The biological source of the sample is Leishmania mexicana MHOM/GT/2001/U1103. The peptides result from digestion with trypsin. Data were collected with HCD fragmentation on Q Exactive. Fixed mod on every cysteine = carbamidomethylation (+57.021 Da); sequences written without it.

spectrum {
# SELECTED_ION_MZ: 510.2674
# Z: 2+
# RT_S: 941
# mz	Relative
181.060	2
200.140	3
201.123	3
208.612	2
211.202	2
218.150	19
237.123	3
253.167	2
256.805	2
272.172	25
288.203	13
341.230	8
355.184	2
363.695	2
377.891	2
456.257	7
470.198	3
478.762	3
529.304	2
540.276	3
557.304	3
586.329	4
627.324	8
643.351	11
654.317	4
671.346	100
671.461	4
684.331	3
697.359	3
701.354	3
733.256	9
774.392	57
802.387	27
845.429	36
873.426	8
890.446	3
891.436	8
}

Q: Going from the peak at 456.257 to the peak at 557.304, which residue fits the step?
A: They sit 101.047 apart, and that matches threonine (T) (residue mass 101.048).

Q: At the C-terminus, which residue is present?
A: K, lysine.

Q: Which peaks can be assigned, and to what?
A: 218.15 -> y2+, 341.23 -> b3+, 456.26 -> b4+, 557.30 -> b5+, 671.35 -> b6+, 802.39 -> b7+, 873.43 -> b8+, 200.14 -> y2-H2O+, 201.12 -> y2-NH3+, 540.28 -> b5-NH3+, 654.32 -> b6-NH3+, 643.35 -> a6+, 774.39 -> a7+, 845.43 -> a8+

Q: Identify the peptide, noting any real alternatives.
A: ALRDTNMAK, almost certain, 99%

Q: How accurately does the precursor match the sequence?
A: The error is -2.7 ppm, given a calculated m/z of 510.2688.

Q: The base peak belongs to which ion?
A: The peak at m/z 671.346 is b6+: the first 6 residues (ALRDTN), charge 1+.

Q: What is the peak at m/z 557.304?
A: The peak at m/z 557.304 is the ion b5+, which here means the first 5 residues (ALRDT), charge 1+.

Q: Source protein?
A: Dynein heavy chain (LMXM_13_1650, E9API9), residues 2128 to 2136.